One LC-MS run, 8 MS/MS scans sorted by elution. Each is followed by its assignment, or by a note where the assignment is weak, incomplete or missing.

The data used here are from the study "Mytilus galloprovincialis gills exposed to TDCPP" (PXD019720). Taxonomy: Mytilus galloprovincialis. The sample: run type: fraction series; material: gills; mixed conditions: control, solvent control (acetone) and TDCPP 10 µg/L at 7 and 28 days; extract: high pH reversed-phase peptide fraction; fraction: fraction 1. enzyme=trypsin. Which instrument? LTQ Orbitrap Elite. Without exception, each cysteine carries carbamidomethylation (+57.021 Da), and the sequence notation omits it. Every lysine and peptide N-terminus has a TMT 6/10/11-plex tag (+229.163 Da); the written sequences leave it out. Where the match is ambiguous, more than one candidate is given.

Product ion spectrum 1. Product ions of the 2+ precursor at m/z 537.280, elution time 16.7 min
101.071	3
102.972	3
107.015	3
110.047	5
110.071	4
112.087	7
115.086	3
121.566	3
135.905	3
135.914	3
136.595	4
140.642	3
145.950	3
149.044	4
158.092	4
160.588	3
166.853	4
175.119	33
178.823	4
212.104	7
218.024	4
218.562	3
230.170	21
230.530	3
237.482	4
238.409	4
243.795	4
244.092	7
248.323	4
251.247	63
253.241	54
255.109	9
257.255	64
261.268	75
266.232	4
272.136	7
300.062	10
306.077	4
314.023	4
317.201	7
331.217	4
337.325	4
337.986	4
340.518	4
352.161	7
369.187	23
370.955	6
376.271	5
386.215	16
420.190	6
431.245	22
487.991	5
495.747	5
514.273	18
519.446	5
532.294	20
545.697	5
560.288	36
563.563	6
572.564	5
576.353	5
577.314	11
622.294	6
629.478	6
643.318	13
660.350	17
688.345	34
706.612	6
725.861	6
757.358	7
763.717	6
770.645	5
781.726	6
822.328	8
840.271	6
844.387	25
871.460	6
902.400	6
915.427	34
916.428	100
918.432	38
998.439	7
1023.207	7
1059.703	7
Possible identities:
#1 SNEQPNR (low, 60%)
Ion assignments:
101.071 → immonium Q
112.087 → immonium R-NH3
158.092 → y(1)-NH3
175.119 → y(1)
230.170 → intact tag
272.136 → y(2)-NH3
317.201 → b(1)
369.187 → y(3)-NH3
386.215 → y(3)
431.245 → b(2)
514.273 → y(4)
532.294 → a(3)
560.288 → b(3)
643.318 → y(5)
660.350 → a(4)
688.345 → b(4)
757.358 → y(6)

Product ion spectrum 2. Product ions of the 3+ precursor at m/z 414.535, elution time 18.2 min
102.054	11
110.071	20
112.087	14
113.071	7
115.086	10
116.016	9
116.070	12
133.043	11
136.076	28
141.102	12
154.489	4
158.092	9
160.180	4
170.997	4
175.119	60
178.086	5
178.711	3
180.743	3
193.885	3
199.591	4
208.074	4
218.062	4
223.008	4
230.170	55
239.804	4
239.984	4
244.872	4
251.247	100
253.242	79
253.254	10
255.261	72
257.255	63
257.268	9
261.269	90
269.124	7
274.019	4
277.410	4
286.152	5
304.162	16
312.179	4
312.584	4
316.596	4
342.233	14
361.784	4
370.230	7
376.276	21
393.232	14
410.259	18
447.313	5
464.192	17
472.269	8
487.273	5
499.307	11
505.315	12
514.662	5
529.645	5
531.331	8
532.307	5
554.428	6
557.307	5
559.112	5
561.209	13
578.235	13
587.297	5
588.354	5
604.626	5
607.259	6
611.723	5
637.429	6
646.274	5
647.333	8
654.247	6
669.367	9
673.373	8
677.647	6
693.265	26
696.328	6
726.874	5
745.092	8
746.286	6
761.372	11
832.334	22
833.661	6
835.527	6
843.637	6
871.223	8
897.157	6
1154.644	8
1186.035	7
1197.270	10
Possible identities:
#1 YRDNCER (high, 98%)
Formula: C47[13C]4H81N16[15N]O17S; Explained intensity: 28%
Ion assignments:
102.054 → immonium E
112.087 → immonium R-NH3
133.043 → immonium C(cam)
136.076 → immonium Y
158.092 → y(1)-NH3
175.119 → y(1)
230.170 → intact tag
286.152 → y(2)-H2O
304.162 → y(2)
393.232 → b(1)
464.192 → y(3)
532.307 → b(2)-NH3
561.209 → y(4)-NH3
578.235 → y(4)
647.333 → b(3)-NH3
693.265 → y(5)
761.372 → b(4)-NH3
832.334 → y(6)-NH3

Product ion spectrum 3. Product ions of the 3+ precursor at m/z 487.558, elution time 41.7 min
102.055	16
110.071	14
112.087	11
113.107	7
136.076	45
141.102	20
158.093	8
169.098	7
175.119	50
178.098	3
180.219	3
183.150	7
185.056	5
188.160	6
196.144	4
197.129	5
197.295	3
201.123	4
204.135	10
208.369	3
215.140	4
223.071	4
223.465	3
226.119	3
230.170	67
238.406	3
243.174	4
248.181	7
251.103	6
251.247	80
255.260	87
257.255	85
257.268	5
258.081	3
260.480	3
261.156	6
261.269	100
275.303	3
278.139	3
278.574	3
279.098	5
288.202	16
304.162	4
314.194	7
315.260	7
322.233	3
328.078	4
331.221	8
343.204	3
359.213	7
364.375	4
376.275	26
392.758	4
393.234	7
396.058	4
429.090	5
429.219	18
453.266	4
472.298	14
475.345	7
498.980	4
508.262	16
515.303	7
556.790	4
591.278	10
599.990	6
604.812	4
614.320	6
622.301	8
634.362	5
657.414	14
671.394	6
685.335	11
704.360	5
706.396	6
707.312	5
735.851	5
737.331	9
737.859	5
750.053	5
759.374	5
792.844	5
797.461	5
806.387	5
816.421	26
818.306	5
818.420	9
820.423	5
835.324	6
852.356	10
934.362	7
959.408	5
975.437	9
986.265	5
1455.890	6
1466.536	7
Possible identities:
#1 YDNDDYDRR (fairly high, 90%)
Formula: C58[13C]4H90N17[15N]O23; Explained intensity: 24%
Ion assignments:
112.087 → immonium R-NH3
136.076 → immonium Y
158.093 → y(1)-NH3
175.119 → y(1)
230.170 → intact tag
314.194 → y(2)-NH3
331.221 → y(2)
393.234 → b(1)
429.219 → y(3)-NH3
508.262 → b(2)
622.301 → b(3)
707.312 → y(5)-NH3
737.331 → b(4)
835.324 → b(5)-NH3
852.356 → b(5)

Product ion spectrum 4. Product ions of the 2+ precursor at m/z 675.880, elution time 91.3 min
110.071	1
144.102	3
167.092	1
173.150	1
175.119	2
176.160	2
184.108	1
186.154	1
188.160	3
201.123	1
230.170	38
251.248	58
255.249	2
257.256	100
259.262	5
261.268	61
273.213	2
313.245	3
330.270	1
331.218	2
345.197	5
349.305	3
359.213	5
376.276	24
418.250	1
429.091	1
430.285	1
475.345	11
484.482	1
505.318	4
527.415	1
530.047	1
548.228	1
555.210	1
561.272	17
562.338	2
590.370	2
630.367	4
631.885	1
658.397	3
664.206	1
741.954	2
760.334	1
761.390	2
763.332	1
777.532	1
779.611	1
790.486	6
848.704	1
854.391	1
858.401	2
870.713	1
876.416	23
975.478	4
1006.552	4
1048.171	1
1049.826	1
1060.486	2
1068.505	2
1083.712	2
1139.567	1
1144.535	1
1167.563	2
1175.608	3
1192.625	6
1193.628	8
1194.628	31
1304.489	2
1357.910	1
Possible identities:
#1 DTDLSDVK (low, 45%)
Ion assignments:
230.170 → intact tag
345.197 → b(1)
376.276 → y(1)
418.250 → a(2)
475.345 → y(2)
561.272 → b(3)
590.370 → y(3)
761.390 → b(5)
790.486 → y(5)
858.401 → b(6)-H2O
876.416 → b(6)
975.478 → b(7)
1006.552 → y(7)

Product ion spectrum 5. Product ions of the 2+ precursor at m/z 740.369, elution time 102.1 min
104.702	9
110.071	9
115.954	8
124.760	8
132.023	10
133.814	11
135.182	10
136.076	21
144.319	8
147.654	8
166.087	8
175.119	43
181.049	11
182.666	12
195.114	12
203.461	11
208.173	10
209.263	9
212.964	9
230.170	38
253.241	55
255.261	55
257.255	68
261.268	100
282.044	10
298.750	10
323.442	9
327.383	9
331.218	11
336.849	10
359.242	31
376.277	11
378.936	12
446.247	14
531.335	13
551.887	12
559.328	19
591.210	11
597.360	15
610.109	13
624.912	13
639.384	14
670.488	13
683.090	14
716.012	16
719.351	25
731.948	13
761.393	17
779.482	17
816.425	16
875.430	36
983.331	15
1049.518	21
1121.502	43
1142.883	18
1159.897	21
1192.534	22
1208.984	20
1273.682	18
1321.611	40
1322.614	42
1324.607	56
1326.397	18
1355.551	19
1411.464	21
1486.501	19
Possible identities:
#1 ESLSDNMDAIR (medium, 75%)
Ion assignments:
175.119 → y(1)
230.170 → intact tag
331.218 → a(1)
359.242 → y(3)
446.247 → b(2)
531.335 → a(3)
559.328 → b(3)
719.351 → y(6)
761.393 → b(5)
875.430 → b(6)
1121.502 → b(8)
1192.534 → b(9)

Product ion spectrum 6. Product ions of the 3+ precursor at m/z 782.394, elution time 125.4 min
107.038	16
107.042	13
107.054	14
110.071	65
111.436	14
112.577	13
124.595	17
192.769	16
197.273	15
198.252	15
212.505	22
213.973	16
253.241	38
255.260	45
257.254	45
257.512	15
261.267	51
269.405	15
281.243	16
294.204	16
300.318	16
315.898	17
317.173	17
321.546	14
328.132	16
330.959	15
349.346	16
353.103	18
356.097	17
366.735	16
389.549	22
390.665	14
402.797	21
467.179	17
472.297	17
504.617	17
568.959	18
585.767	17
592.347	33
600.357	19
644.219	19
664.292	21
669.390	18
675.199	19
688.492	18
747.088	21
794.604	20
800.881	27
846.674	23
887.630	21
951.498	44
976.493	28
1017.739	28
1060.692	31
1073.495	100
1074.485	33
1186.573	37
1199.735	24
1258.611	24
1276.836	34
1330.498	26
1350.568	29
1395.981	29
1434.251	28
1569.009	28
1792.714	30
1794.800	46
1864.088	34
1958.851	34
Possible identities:
#1 LEQENDDLAHEMVESK (low, 40%)
Ion assignments:
110.071 → immonium H
472.297 → b(2)
592.347 → y(3)
600.357 → b(3)
951.498 → y(6)
1073.495 → b(7)
1186.573 → b(8)

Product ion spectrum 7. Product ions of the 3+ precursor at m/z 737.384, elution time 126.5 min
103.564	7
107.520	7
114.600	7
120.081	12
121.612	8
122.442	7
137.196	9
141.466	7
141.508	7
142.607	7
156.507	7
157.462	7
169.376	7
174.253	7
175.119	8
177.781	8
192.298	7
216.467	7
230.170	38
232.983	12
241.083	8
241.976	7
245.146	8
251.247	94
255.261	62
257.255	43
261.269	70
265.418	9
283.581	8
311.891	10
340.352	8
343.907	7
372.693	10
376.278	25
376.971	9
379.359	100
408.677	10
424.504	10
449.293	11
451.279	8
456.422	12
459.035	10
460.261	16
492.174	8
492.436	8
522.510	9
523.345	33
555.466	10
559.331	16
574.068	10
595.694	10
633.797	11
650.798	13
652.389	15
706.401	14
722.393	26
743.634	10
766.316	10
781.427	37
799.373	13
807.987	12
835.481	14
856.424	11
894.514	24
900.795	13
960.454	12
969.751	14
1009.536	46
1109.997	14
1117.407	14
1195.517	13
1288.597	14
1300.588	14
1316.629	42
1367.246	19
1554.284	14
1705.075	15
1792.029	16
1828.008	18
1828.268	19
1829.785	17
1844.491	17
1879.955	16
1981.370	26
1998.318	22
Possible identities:
#1 ADRDESGQLDLEEFK (fairly high, 90%)
Formula: C89[13C]8H154N22[15N]2O34; Explained intensity: 20%
Ion assignments:
120.081 → immonium F
230.170 → intact tag
376.278 → y(1)
523.345 → y(2)
652.389 → y(3)
781.427 → y(4)
799.373 → b(5)-NH3
894.514 → y(5)
960.454 → b(7)
1009.536 → y(6)
1316.629 → b(10)

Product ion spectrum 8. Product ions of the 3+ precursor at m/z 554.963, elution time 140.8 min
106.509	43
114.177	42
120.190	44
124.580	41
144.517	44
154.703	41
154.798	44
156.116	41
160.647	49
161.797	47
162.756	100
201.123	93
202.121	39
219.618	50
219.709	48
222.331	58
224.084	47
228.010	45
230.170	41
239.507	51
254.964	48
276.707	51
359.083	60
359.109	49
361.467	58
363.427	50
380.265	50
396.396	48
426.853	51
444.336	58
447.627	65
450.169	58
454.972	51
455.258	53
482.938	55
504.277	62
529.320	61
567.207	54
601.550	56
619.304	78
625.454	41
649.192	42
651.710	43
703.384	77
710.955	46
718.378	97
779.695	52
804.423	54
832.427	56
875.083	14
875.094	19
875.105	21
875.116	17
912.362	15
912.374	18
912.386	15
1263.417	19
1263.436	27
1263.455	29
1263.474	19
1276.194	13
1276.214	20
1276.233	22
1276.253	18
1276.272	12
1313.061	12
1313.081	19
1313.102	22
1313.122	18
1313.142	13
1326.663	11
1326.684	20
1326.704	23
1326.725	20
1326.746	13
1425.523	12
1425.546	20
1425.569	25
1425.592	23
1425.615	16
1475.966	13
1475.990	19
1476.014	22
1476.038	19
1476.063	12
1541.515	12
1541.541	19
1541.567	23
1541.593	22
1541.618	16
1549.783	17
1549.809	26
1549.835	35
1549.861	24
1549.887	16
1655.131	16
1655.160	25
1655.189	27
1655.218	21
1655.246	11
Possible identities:
#1 EGISSEIVDLESR (medium, 70%)
Ion assignments:
230.170 → intact tag
504.277 → y(4)
529.320 → b(3)
619.304 → y(5)
703.384 → b(5)
718.378 → y(6)
832.427 → b(6)